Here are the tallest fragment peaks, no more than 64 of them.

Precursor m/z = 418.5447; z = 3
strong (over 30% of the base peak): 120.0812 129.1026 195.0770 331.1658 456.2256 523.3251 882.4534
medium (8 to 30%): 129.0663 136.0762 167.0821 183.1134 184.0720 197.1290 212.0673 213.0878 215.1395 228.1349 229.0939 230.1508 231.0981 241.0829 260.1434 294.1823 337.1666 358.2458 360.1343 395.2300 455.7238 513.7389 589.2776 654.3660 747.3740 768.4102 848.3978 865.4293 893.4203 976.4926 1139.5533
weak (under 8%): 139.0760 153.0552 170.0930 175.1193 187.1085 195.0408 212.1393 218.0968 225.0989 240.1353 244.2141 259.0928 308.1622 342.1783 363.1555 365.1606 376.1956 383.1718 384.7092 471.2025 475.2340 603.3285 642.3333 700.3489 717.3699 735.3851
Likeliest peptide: EEINNMKTKF (0.99)
Modifications: none
Calculated mass: 1252.6122 Da
Matched intensity: 34%
Backbone bonds with an ion: 7 of 9
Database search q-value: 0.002
Order not fixed by the main ion series: K9-F10
Ions assigned: y2 at 294.1823 | y3 at 395.2300 | y4 at 523.3251 | y5 at 654.3660 | y6 at 768.4102 | y6++ at 384.7092 | y7 at 882.4534 | b2 at 259.0928 | y6-NH3++ at 376.1956 | y7-NH3 at 865.4293 | b2-H2O at 241.0829 | a2 at 231.0981 | internal INN at 342.1783 | internal KTK at 358.2458 | internal NNM at 360.1343 | internal NMKT at 475.2340 | Imm-F at 120.0812

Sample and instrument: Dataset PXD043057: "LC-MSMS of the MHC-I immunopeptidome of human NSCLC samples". Taxonomy: Homo sapiens. Conditions of this sample: material: lung tumor tissue; clinical group: non-small cell lung carcinoma; extract: MHC class I immunoprecipitation (W6/32), eluted peptides. No protease was used to prepare these peptides. Run on orbitrap.